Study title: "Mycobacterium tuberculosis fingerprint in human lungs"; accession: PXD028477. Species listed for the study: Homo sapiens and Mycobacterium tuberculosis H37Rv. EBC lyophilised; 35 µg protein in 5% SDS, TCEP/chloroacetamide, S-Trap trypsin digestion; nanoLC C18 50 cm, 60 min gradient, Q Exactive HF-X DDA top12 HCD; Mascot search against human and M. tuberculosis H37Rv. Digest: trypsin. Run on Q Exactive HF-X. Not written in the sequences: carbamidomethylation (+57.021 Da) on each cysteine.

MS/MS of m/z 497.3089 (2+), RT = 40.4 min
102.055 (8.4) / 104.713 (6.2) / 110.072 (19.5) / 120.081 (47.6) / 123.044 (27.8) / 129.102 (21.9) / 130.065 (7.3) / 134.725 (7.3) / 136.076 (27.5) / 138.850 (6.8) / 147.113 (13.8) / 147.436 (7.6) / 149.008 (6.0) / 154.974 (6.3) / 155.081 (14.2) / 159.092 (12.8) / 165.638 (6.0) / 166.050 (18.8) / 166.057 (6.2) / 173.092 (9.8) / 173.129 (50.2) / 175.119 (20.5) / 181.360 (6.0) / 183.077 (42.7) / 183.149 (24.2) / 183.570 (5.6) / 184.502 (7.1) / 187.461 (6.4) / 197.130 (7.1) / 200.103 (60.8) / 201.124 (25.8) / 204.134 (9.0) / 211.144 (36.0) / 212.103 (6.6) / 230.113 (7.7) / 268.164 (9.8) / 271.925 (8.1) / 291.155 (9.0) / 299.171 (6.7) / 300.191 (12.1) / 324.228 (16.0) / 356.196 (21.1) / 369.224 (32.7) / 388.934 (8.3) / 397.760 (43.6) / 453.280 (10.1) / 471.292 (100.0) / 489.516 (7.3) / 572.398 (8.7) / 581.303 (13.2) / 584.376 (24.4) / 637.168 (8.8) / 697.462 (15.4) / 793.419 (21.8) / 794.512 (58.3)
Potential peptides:
* AQPLLPGIGK: very strong, 99%
Elemental formula: C46H80N12O12
Theoretical neutral mass: 992.6019 Da
Share of listed intensity explained: 42%
Cleavages seen: 6 of 9
Protein: Putative succinate-semialdehyde dehydrogenase [NADP(+)] 2 (gabD2, P9WNX7)
Position in protein: 131-140
Protein's organism: Mycobacterium tuberculosis
Precursor neutral mass: 992.603 Da
Fragment annotation:
129.102,y(1)-H2O+
147.113,y(1)+
183.077,b(2)-NH3+
200.103,b(2)+
204.134,y(2)+
268.164,int(LPG)
300.191,y(3)-NH3+
324.228,int(PLL)
397.760,y(8)++
453.280,y(9)-NH3++
471.292,y(5)+
584.376,y(6)+
697.462,y(7)+
794.512,y(8)+